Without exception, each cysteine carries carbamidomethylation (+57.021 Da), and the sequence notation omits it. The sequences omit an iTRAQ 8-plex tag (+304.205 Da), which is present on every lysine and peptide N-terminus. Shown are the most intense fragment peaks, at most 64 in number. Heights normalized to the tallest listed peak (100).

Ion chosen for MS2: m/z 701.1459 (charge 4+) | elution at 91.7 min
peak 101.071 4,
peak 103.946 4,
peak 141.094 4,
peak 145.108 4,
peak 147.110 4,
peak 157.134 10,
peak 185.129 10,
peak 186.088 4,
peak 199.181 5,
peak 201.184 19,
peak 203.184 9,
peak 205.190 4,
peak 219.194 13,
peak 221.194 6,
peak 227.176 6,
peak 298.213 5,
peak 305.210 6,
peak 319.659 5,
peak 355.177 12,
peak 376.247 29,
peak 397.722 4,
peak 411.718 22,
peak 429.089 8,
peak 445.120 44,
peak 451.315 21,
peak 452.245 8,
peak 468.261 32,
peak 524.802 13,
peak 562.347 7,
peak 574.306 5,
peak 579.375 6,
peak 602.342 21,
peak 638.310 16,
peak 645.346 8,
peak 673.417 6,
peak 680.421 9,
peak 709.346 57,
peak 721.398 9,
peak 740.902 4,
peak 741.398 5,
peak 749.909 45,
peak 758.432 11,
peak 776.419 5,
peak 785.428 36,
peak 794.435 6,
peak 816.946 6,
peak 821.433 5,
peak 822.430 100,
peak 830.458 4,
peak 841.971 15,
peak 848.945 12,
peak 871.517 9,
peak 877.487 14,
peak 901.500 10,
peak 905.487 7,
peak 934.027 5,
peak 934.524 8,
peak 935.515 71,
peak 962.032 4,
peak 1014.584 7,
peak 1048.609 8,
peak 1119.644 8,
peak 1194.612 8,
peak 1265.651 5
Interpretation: no reliable match
Neutral mass: 2800.554 Da

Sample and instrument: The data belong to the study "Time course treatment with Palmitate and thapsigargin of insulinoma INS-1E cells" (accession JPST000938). Sample source (organism): Rattus rattus. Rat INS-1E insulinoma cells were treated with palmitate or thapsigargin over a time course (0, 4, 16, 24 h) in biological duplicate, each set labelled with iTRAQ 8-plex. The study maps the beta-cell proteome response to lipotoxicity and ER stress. Experimental condition: material: INS-1E insulinoma cells; strain: INS-1E. For digestion, trypsin was used. Which instrument and fragmentation? LTQ Orbitrap Velos and HCD.